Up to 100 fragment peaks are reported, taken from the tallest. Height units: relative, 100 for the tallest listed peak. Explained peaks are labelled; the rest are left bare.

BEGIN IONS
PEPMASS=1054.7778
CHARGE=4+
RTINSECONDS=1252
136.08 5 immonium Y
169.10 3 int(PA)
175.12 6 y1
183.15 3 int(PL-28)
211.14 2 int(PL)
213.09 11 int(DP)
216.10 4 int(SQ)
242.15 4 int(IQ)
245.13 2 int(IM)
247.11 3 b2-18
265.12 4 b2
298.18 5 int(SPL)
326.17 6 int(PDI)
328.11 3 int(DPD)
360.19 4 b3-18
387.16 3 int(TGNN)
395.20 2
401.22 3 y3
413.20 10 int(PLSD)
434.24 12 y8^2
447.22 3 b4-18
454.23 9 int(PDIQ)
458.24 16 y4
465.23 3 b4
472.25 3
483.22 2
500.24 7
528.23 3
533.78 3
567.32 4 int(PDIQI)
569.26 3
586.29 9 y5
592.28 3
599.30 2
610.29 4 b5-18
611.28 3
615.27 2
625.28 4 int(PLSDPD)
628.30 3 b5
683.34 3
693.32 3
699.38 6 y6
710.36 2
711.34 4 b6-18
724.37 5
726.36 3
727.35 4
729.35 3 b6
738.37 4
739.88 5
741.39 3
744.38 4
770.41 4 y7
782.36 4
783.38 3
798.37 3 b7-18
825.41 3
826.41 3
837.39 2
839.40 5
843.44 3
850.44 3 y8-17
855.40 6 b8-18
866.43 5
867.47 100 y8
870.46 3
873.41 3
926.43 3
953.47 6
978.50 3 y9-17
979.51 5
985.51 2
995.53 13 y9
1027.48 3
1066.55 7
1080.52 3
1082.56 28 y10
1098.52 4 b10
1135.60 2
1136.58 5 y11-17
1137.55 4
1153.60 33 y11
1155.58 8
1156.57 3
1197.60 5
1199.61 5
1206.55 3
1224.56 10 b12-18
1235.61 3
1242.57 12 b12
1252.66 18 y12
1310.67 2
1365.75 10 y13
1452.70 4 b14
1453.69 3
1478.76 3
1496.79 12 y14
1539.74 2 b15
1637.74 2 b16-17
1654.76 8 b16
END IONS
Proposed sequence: YTLSYTSGPQGSPLSDPDIQITGNNIMLVASQPALQGPER (99%)
Elemental formula: C183H291N49O63S | Theoretical neutral mass: 4215.0794 Da | Error: +0.6 ppm | Bond coverage: 22 of 39 | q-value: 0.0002 | Neutral mass: 4215.082 Da | Residues whose order the peaks leave open: Y1-T2, L3-S4, S7-Q10, G11-S12, P13-L14, P17-I26, P38-E39

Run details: Experimental condition: strain: H9c2. Protease: trypsin. MS2 fragmentation method: HCD.